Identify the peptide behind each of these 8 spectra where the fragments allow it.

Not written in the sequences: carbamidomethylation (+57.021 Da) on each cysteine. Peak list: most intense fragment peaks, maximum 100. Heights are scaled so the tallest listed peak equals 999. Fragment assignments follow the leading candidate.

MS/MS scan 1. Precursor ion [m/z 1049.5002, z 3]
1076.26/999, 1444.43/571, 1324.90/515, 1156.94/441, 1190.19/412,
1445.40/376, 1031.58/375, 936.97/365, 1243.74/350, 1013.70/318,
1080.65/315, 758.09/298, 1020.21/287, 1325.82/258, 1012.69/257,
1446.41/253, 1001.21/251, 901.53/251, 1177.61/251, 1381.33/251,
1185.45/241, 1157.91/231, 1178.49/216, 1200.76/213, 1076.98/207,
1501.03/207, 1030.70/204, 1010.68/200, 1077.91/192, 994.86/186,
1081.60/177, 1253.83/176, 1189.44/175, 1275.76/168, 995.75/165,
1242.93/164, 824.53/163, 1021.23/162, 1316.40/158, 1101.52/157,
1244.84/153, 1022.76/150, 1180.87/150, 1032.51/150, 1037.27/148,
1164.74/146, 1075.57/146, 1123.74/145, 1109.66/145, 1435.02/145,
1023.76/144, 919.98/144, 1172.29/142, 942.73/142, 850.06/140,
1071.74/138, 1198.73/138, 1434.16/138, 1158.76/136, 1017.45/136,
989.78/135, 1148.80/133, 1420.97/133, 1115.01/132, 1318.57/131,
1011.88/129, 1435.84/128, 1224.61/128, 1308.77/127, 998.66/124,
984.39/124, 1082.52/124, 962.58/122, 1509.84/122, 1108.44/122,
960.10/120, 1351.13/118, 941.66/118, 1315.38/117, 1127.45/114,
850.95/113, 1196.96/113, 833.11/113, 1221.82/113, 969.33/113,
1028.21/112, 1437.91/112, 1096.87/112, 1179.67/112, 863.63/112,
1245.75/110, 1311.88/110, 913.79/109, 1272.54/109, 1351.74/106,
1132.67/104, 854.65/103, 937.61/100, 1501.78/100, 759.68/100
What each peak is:
ion	m/z
y_9	1109.66
y_10 +D	1224.61
y_21 2+	1177.61
y_23 2+ +YM	1324.90
y_24 2+ +I	1381.33
y_26 2+ +QE	1509.84
b_9	1108.44
b_23 2+	1351.13
b_25 2+ +AD	1444.43
Peptide: KQEIYMTVDAGETMLLVDYDRNDADIK
Certainty: high

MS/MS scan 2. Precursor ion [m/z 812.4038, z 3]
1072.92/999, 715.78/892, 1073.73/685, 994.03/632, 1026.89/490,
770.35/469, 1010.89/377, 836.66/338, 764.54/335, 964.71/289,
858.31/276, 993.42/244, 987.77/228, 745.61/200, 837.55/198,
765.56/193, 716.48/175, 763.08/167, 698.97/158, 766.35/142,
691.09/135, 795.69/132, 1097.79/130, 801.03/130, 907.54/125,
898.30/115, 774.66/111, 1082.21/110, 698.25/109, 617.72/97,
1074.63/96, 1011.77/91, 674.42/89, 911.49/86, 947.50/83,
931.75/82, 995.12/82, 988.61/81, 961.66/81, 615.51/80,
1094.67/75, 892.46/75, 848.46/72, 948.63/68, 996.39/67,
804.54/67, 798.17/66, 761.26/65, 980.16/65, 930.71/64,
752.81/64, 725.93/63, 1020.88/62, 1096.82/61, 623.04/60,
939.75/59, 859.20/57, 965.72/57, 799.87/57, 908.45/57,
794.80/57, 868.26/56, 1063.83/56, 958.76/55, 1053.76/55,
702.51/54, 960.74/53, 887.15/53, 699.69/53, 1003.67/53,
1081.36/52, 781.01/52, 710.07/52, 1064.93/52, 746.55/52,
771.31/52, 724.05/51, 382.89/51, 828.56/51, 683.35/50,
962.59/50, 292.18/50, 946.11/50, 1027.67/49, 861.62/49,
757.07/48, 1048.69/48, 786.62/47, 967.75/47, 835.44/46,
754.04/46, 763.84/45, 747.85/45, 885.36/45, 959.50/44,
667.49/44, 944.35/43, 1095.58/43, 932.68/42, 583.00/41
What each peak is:
ion	m/z
y_7	667.49
y_8 +P	764.54
y_9 +F	911.49
y_11 +DA	1097.79
y_17 2+	931.75
y_20 2+ +PGQ	1072.92
y_20 3+	715.78
b_2 +YQ	292.18
b_7	858.31
b_13 2+	763.08
b_14 2+ +F	836.66
y_10-H2O	964.71
y_8 isotope	765.56
b_7 isotope	859.20
Peptide: YQPGQHFLTHEDAFPPPVVGAK
Certainty: low

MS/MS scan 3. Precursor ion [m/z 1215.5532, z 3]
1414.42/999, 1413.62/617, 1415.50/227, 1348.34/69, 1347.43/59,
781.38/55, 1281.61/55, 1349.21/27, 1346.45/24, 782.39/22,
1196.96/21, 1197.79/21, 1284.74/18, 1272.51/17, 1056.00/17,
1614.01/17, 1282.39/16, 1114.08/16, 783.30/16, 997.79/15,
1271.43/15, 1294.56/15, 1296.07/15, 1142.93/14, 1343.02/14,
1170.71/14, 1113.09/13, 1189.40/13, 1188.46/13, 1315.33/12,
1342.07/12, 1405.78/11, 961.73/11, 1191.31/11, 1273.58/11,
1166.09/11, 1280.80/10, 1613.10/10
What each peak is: none made
Peptide: no peptide assigned

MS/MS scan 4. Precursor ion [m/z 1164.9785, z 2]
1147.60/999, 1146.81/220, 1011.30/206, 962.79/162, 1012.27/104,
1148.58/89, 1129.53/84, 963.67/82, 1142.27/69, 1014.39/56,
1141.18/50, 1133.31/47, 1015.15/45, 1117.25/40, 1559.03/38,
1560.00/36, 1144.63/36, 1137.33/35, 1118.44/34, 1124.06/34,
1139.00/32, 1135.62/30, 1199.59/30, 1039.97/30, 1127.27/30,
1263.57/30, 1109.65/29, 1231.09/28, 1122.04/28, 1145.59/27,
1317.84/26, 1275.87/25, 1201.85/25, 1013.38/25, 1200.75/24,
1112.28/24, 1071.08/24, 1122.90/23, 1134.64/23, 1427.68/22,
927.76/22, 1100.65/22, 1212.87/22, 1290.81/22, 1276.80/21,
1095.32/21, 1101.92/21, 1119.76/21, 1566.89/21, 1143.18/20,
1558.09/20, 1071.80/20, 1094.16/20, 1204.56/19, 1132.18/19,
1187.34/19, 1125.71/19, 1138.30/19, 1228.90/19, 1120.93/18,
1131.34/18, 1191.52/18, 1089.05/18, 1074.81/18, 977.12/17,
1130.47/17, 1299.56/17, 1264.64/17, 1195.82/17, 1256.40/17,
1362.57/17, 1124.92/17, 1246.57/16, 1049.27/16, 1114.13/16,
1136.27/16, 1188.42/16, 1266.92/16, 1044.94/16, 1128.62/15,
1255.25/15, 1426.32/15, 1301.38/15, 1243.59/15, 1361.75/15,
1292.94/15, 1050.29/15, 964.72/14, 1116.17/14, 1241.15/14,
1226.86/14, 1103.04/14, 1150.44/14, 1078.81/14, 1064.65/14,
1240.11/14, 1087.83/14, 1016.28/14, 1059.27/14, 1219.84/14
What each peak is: none made
Peptide: unassigned

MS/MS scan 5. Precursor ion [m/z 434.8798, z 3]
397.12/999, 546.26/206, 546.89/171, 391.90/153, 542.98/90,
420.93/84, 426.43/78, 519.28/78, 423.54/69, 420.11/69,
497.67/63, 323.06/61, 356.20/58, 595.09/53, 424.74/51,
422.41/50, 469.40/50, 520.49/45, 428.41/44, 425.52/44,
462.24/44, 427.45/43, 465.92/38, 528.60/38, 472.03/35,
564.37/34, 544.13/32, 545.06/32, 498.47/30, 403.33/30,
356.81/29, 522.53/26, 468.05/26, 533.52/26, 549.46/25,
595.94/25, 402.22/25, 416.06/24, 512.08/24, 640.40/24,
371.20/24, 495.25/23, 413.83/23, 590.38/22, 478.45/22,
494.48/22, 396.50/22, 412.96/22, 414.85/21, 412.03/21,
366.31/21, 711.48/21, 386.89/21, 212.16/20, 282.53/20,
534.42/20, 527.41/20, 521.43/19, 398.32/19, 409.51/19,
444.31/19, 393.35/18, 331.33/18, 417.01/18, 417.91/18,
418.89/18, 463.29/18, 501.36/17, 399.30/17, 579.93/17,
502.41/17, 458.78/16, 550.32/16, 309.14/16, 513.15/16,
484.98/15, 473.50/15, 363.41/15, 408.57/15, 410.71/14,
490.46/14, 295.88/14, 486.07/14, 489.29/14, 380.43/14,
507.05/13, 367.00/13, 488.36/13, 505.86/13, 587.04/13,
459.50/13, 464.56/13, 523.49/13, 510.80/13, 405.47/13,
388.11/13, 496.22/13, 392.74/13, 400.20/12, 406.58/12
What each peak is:
ion	m/z
y_8 2+	420.93
y_12 3+	397.12
b_3 +GGP	212.16
b_5 +PG	366.31
y_11 2+ or y_5-NH3	546.26
Peptide: GGPPGPGYGPGPHR
Certainty: high

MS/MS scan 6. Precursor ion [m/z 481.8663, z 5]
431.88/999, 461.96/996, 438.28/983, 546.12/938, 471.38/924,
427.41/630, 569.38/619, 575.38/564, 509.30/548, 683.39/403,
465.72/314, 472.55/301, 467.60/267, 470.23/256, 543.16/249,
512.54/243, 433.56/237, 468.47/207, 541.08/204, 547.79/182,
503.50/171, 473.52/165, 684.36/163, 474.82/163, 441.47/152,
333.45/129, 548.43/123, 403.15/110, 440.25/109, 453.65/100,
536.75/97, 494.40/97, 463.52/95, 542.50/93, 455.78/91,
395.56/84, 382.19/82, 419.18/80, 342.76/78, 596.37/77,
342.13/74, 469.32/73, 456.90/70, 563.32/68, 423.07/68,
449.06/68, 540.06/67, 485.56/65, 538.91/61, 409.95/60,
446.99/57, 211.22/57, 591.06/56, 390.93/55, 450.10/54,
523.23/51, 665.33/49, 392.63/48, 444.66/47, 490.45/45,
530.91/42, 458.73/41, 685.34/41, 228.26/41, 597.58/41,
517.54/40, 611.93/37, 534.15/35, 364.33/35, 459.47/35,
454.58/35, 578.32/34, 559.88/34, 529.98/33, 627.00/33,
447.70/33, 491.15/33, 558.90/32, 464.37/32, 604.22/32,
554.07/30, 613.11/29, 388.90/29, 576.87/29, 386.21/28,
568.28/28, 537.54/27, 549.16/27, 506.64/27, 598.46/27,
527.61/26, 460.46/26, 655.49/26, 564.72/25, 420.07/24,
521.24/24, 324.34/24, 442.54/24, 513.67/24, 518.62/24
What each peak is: none made
Peptide: no confident match

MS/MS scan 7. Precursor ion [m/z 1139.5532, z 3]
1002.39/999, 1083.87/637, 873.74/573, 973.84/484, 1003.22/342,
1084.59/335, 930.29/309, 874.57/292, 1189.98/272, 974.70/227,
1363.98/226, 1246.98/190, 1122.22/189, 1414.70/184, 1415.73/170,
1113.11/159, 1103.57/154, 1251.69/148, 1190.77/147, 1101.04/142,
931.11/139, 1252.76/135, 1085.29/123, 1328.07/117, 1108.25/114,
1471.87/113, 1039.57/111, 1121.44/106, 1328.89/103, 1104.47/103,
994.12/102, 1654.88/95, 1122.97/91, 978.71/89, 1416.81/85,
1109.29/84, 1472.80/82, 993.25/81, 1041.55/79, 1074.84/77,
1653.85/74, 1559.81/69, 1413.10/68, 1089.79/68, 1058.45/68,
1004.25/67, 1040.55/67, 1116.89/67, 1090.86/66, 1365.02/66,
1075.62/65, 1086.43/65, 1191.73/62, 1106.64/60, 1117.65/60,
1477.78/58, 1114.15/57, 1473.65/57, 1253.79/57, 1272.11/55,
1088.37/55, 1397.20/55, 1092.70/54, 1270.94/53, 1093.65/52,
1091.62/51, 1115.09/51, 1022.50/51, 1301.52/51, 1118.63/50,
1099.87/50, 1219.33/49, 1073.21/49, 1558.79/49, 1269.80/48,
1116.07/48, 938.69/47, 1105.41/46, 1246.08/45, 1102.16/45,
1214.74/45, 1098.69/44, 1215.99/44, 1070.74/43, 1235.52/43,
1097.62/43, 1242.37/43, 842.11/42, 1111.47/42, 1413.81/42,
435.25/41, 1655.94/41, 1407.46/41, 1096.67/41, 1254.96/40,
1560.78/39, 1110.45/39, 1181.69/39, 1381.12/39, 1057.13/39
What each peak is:
ion	m/z
y_15 2+	873.74
y_16 2+ +L	930.29
y_17 2+ +S	973.84
y_18 2+ +G	1002.39
y_19 2+ +Y	1083.87
y_21 2+ +VL	1189.98
y_23 2+ +YL	1328.07
b_9	1039.57
b_11 +VL	1251.69
b_12 +Y	1414.70
b_13 +G	1471.87
b_14 +S	1558.79
y_18-H2O 2+	993.25
b_10-NH3	1121.44
b_9 isotope	1040.55
b_11 isotope	1252.76
b_12 isotope	1415.73
b_13 isotope	1472.80
Peptide: SNMMEVAYLVLYGSLPTQSQLSVFHEAVM[Oxidation]R
Certainty: high

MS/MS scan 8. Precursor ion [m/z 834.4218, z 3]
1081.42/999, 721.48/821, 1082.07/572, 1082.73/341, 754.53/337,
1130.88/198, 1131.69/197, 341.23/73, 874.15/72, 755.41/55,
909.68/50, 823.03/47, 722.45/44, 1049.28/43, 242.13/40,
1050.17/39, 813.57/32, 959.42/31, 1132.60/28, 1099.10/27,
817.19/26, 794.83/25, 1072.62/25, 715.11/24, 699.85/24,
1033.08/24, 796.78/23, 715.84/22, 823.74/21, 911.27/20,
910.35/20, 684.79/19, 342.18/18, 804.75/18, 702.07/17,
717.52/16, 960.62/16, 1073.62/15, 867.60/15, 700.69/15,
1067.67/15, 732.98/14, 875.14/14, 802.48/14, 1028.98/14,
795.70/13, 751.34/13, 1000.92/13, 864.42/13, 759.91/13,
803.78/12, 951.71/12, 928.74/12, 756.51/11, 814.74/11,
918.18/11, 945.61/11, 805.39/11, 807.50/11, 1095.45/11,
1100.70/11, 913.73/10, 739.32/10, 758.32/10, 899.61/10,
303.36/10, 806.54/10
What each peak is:
ion	m/z
y_13 2+	794.83
y_15 2+ +GT	874.15
y_16 2+ +A	909.68
y_19 2+ +PM[Oxidation]V	1081.42
y_19 3+	721.48
y_20 2+ +V	1130.88
y_21 3+ +Q	796.78
b_2 +LQ	242.13
b_3 +V	341.23
y_7-NH3	813.57
y_7-NH3 isotope	814.74
Peptide: LQVPM[Oxidation]VAGTWPAAWM[Oxidation]LPTTDKR
Certainty: high

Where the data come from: This sample is of Chlamydomonas reinhardtii origin. Sample conditions: run type: fraction series; strain: UTEX 2337 (cell wall-less); material: whole cells; extract: nuclear extract (CelLytic PN kit); method: size exclusion fractionation (BioSep-SEC-s4000), Orbitrap Fusion; fraction: 34. Cleavage enzyme: trypsin. The fragment scans are low resolution (about ±0.5 m/z).